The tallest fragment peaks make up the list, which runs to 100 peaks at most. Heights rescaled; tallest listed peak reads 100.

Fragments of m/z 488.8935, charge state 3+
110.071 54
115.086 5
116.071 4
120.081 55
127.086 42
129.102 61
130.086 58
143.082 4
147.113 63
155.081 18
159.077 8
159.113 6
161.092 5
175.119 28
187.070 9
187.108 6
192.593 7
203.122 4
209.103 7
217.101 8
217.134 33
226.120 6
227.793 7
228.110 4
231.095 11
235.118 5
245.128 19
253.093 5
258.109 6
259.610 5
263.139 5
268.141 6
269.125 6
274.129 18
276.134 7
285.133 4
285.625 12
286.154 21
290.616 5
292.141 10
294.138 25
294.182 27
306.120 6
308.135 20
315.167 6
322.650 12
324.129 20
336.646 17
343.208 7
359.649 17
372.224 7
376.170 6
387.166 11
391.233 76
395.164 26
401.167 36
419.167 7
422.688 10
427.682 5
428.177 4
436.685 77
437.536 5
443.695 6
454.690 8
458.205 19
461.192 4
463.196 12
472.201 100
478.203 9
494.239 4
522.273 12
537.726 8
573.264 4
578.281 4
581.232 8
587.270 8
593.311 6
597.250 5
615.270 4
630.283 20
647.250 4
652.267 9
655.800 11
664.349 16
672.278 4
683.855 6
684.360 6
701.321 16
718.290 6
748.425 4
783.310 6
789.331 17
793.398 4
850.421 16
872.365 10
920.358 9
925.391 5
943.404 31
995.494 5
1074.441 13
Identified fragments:
y1	147.113
y2	294.182
y3	391.233
y4	522.273
y5	593.311
y6	664.349
y7	793.398
y9^2	494.239
y11^2	587.270
y12^2	655.800
y12^3	437.536
b2	155.081
b3	292.141
b5	478.203
b6^2	308.135
b7	672.278
b7^2	336.646
b8^2	401.167
b9	872.365
b9^2	436.685
b10	943.404
b10^2	472.201
b11	1074.441
b11^2	537.726
y1-H2O	129.102
y1-NH3	130.086
b3-H2O	274.129
b6-H2O	597.250
b8-H2O	783.310
b9-H2O^2	427.682
b10-H2O	925.391
b10-H2O^2	463.196
a2	127.086
internal-AA-CO	115.086
internal-AA	143.082
internal-AD-CO	159.077
internal-AD	187.070
internal-HA	209.103
internal-PF-CO	217.134
internal-PH	235.118
internal-PF	245.128
internal-DH	253.093
internal-GEA	258.109
internal-HAD	324.129
internal-MPF	376.170
internal-HGEA	395.164
internal-HADH	461.192
H immonium	110.071
F immonium	120.081
Proposed sequence: GPHADHGEAAMPFK (confidence 99%)
Chemical formula: C64H93N19O19S
Precursor error: -2.0 ppm
Backbone bonds with an ion: 11 of 13
Protein: Epidermal growth factor receptor kinase substrate 8 (Eps8, Q08509)
Species: Mus musculus
Observed mass: 1463.659 Da
Residues the ladder does not order: G1-P2, A4-D5

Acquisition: Taxon: Mus musculus. The protease here was trypsin. Tandem mass spectra were obtained on Orbitrap Exploris 480 by means of HCD fragmentation.